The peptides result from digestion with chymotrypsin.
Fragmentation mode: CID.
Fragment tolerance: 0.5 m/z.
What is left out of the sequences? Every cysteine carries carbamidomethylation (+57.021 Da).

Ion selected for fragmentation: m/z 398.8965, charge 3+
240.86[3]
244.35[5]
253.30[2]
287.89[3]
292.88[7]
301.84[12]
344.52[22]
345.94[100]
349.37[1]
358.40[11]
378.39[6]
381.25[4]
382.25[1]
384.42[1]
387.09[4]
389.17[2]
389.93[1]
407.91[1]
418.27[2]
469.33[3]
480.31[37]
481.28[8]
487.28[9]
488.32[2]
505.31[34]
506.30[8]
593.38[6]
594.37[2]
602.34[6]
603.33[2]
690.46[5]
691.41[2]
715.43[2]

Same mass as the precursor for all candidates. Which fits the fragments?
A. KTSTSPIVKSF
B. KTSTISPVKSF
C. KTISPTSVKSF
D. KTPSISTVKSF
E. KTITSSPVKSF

A; KTSTSPIVKSF. Count the b and y ions that match: 15 for A, 9 for B, 7 for C, 7 for D and 7 for E.

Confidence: 99%
What each peak is:
m/z 240.86: y4²⁺
m/z 244.35: b5-H2O²⁺
m/z 301.84: b6²⁺
m/z 345.94: y6²⁺
m/z 358.40: b7²⁺
m/z 381.25: y3
m/z 382.25: y3 13C
m/z 389.17: y7²⁺
m/z 418.27: b4
m/z 480.31: y4
m/z 481.28: y4 13C
m/z 487.28: b5-H2O
m/z 488.32: b5-H2O 13C
m/z 505.31: b5
m/z 593.38: y5
m/z 594.37: y5 13C
m/z 602.34: b6
m/z 603.33: b6 13C
m/z 690.46: y6
m/z 691.41: y6 13C
m/z 715.43: b7